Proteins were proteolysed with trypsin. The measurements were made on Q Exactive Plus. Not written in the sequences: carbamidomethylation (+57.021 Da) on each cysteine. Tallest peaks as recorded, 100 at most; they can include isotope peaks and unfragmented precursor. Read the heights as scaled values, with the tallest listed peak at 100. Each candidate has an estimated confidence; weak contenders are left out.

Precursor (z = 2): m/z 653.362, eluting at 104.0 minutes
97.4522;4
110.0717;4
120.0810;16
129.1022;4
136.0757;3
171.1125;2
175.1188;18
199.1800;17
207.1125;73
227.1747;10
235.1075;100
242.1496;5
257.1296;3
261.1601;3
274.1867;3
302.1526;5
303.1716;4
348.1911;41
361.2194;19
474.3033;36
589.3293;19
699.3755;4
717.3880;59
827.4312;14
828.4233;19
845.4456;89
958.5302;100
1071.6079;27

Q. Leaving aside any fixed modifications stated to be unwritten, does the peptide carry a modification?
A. No, none.

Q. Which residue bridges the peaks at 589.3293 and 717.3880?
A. The gap equals 128.0587 and corresponds to glutamine (Q), which has a residue mass of 128.0586.

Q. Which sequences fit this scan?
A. SFIIQQDISVR, 99%

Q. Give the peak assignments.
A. 120.0810 is immonium F, 175.1188 is y1, 199.1800 is int. II-28, 207.1125 is a2, 227.1747 is int. II, 235.1075 is b2, 242.1496 is int. IQ, 261.1601 is int. FI, 274.1867 is y2, 348.1911 is b3, 361.2194 is y3, 474.3033 is y4, 589.3293 is b5, 699.3755 is b6-18, 717.3880 is b6, 827.4312 is y7-18, 828.4233 is y7-17, 845.4456 is y7, 958.5302 is y8, 1071.6079 is y9

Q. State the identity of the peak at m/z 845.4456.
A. That peak, m/z 845.4456, is y7: the last 7 residues (QQDISVR), charge 1+.

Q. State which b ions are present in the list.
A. b2, b3, b5 and b6.

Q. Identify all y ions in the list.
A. y1, y2, y3, y4, y7, y8 and y9.

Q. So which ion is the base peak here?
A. The peak at m/z 958.5302 comes from y8, that is, the last 8 residues (IQQDISVR), charge 1+.